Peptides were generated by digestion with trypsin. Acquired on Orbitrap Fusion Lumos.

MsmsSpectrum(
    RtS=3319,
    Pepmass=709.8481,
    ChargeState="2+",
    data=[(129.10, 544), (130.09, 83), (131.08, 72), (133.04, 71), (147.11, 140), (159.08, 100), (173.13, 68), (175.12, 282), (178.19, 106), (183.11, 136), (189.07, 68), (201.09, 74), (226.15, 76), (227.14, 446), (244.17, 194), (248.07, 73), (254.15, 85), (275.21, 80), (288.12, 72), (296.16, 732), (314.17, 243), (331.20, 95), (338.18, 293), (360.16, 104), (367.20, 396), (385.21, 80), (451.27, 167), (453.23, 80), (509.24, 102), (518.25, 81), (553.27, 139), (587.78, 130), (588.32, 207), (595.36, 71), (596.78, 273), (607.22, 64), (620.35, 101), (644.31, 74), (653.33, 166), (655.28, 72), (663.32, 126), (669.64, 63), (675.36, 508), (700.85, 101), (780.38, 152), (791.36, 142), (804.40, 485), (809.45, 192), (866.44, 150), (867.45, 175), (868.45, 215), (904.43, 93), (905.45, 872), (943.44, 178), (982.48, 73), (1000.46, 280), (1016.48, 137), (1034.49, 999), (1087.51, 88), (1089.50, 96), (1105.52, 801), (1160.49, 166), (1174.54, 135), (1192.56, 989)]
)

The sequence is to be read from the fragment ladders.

A neutral mass of 1417.682 Da follows from the precursor at m/z 709.8481 with charge 2+.

y series | from C-terminus | start H2O + H+ (19.018):
y1 175.12: +156.10 = R
y2 338.18: +163.06 = Y
y3 451.27: +113.09 = L/I
y4 588.32: +137.05 = H
y5 675.36: +87.04 = S
y6 804.40: +129.04 = E
y7 905.45: +101.05 = T
y8 1034.49: +129.04 = E
y9 1105.52: +71.03 = A
y10 1192.56: +87.04 = S
Remaining mass between the last y ion and MH+: 226.13 = a stretch of undetermined residues

Beginning at a proton (1.007), read the b ions from the N-terminus:
b(n) 227.14: +226.13 = a stretch of undetermined residues
b(n) 314.17: +87.03 = S
b(n) 385.21: +71.04 = A

Partial sequence: {226.13}SAETESHLYR. Read L as L or I.

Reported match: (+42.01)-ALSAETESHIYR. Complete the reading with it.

226.13: (+42.01)-AL, 226.132 by calculation
Its calculated mass is 1417.684 Da, and the precursor gives 1417.682.

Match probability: 99%
Interpreted peaks:
131.08 internal SA-CO
159.08 internal SA
175.12 y1
201.09 internal AE
227.14 b2
288.12 internal SAE
296.16 b3-H2O
314.17 b3
338.18 y2
367.20 b4-H2O
385.21 b4
451.27 y3
453.23 y7²⁺
553.27 y9²⁺
587.78 y10-H2O²⁺
588.32 y4
596.78 y10²⁺
653.33 y11²⁺
675.36 y5
804.40 y6
905.45 y7
1016.48 y8-H2O
1034.49 y8
1087.51 y9-H2O
1105.52 y9
1174.54 y10-H2O
1192.56 y10